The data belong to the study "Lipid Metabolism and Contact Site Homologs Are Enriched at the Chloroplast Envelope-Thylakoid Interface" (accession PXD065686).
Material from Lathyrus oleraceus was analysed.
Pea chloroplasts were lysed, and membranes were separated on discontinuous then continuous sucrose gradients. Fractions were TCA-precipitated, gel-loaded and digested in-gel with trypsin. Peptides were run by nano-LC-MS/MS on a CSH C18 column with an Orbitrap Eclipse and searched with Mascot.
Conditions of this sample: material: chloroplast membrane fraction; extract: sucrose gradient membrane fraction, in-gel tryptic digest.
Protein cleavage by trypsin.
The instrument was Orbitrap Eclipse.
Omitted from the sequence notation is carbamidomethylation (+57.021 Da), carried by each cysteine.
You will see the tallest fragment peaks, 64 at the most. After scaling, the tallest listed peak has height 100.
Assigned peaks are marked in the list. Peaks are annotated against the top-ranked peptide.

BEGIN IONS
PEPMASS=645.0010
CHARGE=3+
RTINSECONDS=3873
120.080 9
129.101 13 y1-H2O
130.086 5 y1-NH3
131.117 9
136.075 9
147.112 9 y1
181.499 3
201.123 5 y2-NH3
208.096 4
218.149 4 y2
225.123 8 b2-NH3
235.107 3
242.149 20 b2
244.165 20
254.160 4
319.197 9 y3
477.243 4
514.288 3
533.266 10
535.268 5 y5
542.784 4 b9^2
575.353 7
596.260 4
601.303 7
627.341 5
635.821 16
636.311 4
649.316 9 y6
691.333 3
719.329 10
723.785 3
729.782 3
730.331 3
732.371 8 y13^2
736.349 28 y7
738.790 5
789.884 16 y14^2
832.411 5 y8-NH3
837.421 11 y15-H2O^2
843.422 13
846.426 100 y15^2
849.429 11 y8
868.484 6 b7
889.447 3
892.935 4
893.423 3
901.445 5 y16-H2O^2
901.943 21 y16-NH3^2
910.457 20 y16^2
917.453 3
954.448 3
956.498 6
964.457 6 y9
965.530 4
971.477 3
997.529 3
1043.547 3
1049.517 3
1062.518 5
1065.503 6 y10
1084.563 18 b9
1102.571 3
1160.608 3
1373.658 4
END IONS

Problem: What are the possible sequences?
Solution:
  LQIDRLETDLSNTDTAK (confidence 0.99)

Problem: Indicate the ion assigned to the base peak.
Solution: That's y15^2 at m/z 846.426, in other words the last 15 residues (IDRLETDLSNTDTAK), charge 2+.